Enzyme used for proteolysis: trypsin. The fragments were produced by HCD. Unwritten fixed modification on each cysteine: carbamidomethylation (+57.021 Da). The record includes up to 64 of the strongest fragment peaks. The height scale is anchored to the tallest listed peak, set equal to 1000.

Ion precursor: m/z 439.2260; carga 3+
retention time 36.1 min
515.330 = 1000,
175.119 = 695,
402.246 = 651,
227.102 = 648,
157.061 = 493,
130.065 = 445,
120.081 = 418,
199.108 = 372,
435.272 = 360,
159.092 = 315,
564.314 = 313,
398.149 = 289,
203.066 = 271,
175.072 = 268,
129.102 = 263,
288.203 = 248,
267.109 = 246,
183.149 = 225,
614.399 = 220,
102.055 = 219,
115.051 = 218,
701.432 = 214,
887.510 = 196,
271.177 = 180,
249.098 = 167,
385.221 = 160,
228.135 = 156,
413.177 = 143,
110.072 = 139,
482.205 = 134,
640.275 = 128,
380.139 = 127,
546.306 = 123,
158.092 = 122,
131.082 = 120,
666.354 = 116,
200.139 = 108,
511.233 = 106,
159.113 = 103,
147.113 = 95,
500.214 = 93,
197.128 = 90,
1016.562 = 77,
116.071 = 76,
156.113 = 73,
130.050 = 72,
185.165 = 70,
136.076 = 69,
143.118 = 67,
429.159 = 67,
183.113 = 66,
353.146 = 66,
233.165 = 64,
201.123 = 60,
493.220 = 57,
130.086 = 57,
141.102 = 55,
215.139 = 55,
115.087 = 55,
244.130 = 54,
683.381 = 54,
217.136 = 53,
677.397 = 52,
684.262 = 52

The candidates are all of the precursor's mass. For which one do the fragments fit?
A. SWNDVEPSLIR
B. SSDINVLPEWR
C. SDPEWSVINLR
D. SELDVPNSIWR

Answer: C, SDPEWSVINLR. Matched fragment ions of the b and y series: 2 for A, 2 for B, 9 for C and 1 for D.

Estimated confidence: 99%
Assignments: y4 515.33, y1 175.12, y3 402.25, imm W 159.09, b2 203.07, a2 175.07, y2 288.20, y5 614.40, imm E 102.06, y6 701.43, y7 887.51, y2-NH3 271.18, y3-NH3 385.22, y1-NH3 158.09, int(PEWS) 500.21, b4 429.16, b6-H2O 684.26
Apparently also in the isolation window: EHMLEIEFLR (3+, m/z 439.56): b2 267.11, b3 398.15, y3 435.27, b4 511.23, y4 564.31, b5 640.28, y5 677.40